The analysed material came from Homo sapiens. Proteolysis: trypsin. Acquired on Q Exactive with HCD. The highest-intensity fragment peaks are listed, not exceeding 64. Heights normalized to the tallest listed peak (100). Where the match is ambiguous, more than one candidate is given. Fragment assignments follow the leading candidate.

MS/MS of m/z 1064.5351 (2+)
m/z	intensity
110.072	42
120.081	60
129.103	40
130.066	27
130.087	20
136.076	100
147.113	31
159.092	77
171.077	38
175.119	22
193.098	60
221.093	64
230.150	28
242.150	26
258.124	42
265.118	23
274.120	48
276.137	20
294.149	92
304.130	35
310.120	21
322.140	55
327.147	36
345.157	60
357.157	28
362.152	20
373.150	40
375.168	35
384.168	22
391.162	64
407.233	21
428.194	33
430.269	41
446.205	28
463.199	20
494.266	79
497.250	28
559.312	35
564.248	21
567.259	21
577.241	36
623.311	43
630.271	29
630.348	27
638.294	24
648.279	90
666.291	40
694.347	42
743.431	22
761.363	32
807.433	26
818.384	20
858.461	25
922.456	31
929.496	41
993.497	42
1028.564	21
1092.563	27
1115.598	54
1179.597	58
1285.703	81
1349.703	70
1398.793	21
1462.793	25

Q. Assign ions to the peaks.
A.
ion	m/z
y1+	147.113
y2+	294.149
y3+	407.233
y4+	494.266
y5+	623.311
y6+	694.347
y7+	807.433
y8+	922.456
y9+	993.497
y10+	1092.563
y11+	1179.597
y13+	1349.703
y14+	1462.793
b2+	221.093
b3+	322.140
b6+	666.291
y1-H2O+	129.103
y1-NH3+	130.087
y2-CH4SO+	230.150
y2-H2O+	276.137
y4-CH4SO+	430.269
y5-CH4SO+	559.312
y6-CH4SO+	630.348
y7-CH4SO+	743.431
y8-CH4SO+	858.461
y9-CH4SO+	929.496
y10-CH4SO+	1028.564
y11-CH4SO+	1115.598
y13-CH4SO+	1285.703
y14-CH4SO+	1398.793
b3-H2O+	304.130
b4-H2O+	391.162
b5-H2O+	577.241
b6-H2O+	648.279
b7-H2O+	761.363
b8-H2O+	818.384
a2+	193.098
a6+	638.294
internal AIG	242.150
internal WA	258.124
internal YT	265.118
internal SW	274.120
internal SWA-H2O	327.147
internal SWA	345.157
internal TSW-H2O	357.157
internal TSW	375.168
internal TSWA	446.205
immonium Y	136.076
immonium W	159.092

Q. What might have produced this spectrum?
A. GYTSWAIGLSVADLAESIM(ox)K (99%)

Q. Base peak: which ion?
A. m/z 136.076 corresponds to immonium Y, i.e. the immonium ion of tyrosine.

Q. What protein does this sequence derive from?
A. L-lactate dehydrogenase A chain (LDHA, P00338), residues 246 to 265.

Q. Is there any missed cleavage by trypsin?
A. Zero.

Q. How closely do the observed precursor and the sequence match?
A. The computed m/z is 1064.5352; the error is therefore -0.1 ppm.